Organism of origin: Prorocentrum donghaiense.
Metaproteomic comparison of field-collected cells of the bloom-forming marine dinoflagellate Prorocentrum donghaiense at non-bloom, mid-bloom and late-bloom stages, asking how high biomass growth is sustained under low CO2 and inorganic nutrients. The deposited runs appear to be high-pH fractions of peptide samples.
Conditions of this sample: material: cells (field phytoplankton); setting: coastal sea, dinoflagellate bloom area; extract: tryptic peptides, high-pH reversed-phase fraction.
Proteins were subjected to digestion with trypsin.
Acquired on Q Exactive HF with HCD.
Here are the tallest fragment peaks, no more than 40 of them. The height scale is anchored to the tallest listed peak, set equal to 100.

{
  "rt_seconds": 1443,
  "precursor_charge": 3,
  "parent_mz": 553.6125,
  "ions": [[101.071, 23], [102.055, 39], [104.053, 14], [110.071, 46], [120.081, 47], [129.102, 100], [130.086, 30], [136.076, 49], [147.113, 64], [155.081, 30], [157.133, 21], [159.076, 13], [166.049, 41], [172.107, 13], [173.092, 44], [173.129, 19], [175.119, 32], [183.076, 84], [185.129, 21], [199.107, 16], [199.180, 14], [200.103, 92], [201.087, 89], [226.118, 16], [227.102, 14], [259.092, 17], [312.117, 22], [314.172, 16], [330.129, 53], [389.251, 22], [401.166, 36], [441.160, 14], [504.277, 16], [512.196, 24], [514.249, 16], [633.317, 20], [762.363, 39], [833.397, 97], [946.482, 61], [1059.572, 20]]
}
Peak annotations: 101.07 = immonium Q | 102.06 = immonium E | 129.10 = y1-H2O | 130.09 = y1-NH3 | 147.11 = y1 | 157.13 = internal AL-CO | 172.11 = a2 | 173.09 = internal GE[Methyl]-CO | 183.08 = b2-NH3 | 185.13 = internal AL | 200.10 = b2 | 201.09 = internal GE[Methyl] | 259.09 = internal EE | 312.12 = internal GE[Methyl]E-H2O | 314.17 = internal EAL | 330.13 = internal GE[Methyl]E | 389.25 = y3 | 401.17 = internal GE[Methyl]EA | 504.28 = y4 | 512.20 = b5-NH3 | 633.32 = y5 | 762.36 = y6 | 833.40 = y7 | 946.48 = y8 | 1059.57 = y9
Suggested sequence: AQGE[Methyl]EALLAEEDNKK - 0.45 or AQGEE[Methyl]ALLAEEDNKK - 0.45
Too few site-determining ions to place the modification firmly.